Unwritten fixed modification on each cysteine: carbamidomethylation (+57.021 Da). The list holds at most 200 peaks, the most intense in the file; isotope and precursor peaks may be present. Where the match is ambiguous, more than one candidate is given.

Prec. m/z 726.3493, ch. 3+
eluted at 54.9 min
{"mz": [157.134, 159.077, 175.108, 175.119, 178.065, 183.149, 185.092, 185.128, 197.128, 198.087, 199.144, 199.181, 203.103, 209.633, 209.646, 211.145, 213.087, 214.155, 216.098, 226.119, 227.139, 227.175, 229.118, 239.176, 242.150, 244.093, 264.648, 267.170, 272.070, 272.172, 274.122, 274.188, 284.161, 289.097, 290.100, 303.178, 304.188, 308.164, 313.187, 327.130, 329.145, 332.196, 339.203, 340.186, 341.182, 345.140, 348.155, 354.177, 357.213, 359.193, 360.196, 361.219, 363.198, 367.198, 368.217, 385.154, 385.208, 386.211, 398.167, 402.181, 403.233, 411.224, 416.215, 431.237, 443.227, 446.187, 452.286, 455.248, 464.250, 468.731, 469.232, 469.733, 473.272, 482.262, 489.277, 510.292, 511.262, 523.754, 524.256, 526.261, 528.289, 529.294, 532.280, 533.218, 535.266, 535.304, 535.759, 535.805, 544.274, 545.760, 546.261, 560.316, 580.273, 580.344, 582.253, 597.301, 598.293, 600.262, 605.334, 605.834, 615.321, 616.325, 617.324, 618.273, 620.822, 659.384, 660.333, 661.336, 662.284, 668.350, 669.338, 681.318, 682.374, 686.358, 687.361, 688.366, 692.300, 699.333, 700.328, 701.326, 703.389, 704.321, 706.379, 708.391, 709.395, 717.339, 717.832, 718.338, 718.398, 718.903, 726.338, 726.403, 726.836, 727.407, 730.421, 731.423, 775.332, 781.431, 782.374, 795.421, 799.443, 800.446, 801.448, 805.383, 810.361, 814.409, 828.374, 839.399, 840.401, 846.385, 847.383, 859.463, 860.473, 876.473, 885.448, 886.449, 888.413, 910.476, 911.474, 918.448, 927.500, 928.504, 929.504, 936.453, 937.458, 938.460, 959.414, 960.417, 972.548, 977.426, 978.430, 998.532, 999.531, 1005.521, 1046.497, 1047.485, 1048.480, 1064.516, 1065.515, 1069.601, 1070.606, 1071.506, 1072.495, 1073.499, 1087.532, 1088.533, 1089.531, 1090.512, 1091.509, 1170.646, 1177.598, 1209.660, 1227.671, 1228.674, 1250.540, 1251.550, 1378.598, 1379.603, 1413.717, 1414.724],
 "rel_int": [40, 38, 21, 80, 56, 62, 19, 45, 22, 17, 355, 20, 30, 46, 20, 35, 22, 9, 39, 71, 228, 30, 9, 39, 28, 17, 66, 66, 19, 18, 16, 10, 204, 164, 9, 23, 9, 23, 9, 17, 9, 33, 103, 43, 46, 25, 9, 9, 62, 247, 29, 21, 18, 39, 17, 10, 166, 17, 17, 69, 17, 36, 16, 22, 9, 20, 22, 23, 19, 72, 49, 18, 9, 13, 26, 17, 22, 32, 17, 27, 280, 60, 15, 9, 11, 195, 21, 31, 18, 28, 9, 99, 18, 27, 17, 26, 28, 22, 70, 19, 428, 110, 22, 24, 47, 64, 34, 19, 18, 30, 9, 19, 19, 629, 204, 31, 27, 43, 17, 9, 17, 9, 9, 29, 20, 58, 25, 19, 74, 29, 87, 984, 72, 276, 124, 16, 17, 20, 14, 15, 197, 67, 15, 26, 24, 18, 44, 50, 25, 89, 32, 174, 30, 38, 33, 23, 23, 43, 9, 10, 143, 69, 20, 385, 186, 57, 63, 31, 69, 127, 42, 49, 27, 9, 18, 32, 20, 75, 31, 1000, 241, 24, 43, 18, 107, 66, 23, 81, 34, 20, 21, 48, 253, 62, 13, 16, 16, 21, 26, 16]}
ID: TTN(deam)QTAVEMICQLASPQQR (confidence 80%); or TTNQ(deam)TAVEMICQLASPQQR (confidence 20%)
The site of the modification is ambiguous.
Protein match: HrEpiB (sll0576, P74729)
Fragment assignments for the leading candidate: 175.108: a2 | 175.119: y1 | 185.092: b2-H2O | 203.103: b2 | 264.648: y4 2+ | 303.178: y2 | 308.164: y5 2+ | 313.187: int(QLA) | 327.130: int(TN(deam)Q-H2O) | 345.140: int(TN(deam)Q) | 354.177: int(PQQ) | 402.181: int(ICQ) | 431.237: y3 | 446.187: b4 | 455.248: y8-H2O 2+ | 464.250: y8 2+ | 511.262: y4-NH3 | 528.289: y4 | 529.294: y4 13C | 533.218: int(MICQ) | 535.266: y9-H2O 2+ | 535.759: y9-NH3 2+ | 544.274: y9 2+ | 598.293: y5-NH3 | 600.262: b6-H2O | 615.321: y5 | 616.325: y5 13C | 617.324: y5 13C2 | 618.273: b6 | 668.350: y6-H2O | 669.338: y6-NH3 | 686.358: y6 | 687.361: y6 13C | 688.366: y6 13C2 | 699.333: b7-H2O | 717.339: b7 | 718.338: b7 13C | 781.431: y7-H2O | 799.443: y7 | 800.446: y7 13C | 801.448: y7 13C2 | 828.374: b8-H2O | 846.385: b8 | 847.383: b8 13C | 910.476: y8-NH3 | 911.474: y8-NH3 13C | 927.500: y8 | 928.504: y8 13C | 929.504: y8 13C2 | 959.414: b9-H2O | 960.417: b9-H2O 13C | 977.426: b9 | 978.430: b9 13C | 1072.495: b10-H2O | 1073.499: b10-H2O 13C | 1087.532: y9 | 1088.533: y9 13C | 1089.531: y9 13C2 | 1090.512: b10 | 1091.509: b10 13C | 1250.540: b11 | 1251.550: b11 13C | 1378.598: b12 | 1379.603: b12 13C

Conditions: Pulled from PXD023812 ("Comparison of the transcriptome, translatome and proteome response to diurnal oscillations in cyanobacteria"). Sample: Synechocystis sp. PCC 6803 substr. GT-I. Sample details: strain: PCC 6803 substrain GT-I; material: cells; medium: BG-11; setting: turbidostat photobioreactor, artificial day-night light regime, 7% CO2. Protease: trypsin. The measurements used Q Exactive HF as the mass spectrometer and HCD for fragmentation.